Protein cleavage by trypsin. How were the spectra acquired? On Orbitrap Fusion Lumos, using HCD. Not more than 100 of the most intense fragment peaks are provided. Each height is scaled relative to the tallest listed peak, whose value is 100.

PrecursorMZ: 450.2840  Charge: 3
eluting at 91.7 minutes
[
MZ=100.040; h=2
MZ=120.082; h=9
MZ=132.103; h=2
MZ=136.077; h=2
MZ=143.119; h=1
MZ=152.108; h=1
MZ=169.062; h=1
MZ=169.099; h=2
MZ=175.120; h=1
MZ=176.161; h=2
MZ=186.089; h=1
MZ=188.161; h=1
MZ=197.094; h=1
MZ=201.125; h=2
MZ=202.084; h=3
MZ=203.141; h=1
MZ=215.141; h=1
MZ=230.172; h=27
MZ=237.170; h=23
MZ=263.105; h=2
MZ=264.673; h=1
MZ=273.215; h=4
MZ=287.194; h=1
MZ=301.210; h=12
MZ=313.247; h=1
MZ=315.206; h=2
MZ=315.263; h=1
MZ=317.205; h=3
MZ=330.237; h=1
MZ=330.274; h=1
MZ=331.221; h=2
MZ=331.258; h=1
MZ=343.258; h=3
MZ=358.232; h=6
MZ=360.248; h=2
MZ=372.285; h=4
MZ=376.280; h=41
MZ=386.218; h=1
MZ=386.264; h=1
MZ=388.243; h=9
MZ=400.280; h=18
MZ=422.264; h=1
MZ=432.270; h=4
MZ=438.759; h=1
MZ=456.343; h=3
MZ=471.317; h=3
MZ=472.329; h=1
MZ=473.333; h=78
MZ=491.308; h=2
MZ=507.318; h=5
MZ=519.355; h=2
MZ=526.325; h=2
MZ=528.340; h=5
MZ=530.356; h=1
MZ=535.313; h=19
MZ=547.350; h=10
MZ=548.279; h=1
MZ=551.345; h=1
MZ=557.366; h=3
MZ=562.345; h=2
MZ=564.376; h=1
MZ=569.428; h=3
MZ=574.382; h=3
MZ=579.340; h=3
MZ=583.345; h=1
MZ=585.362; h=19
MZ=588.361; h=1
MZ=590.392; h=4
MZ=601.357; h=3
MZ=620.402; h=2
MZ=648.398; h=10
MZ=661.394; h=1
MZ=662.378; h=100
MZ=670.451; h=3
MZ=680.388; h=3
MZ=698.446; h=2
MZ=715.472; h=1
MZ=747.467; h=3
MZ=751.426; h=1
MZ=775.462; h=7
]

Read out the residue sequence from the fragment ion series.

The precursor, m/z 450.2840 with charge state 3+, has neutral mass 1347.830 Da.

Reading the y ions from the C-terminus, with water plus a proton (19.018) as the start:
y1 376.280: +357.262 = K(+229.16)
y2 473.333: +97.053 = P
y3 574.382: +101.049 = T
What remains between the final y ion and the whole peptide (MH+)? 774.46 = a gap, left open

Reading the b ions from the N-terminus, with a proton (1.007) as the start:
b1 301.210: +300.203 = A with the terminal +229.16
b2 400.280: +99.070 = V
b3 547.350: +147.070 = F
b4 662.378: +115.028 = D
b5 775.462: +113.084 = L/I
Spacing between the final b ion and MH+ minus water: 555.36 = a gap, left open

The peptide in the match is [+229.1629]-AVFDITPK[+229.1629], at 1347.817 Da by calculation. The masses do not tell L from I, so that choice is not read from the ladders.

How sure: secure
Fragment ions:
120.082,immonium F
215.141,internal IT
230.172,tag ion
237.170,y2++
263.105,internal FD
273.215,a1+
301.210,b1+
372.285,a2+
376.280,y1+
400.280,b2+
473.333,y2+
519.355,a3+
547.350,b3+
574.382,y3+
662.378,b4+
747.467,a5+
775.462,b5+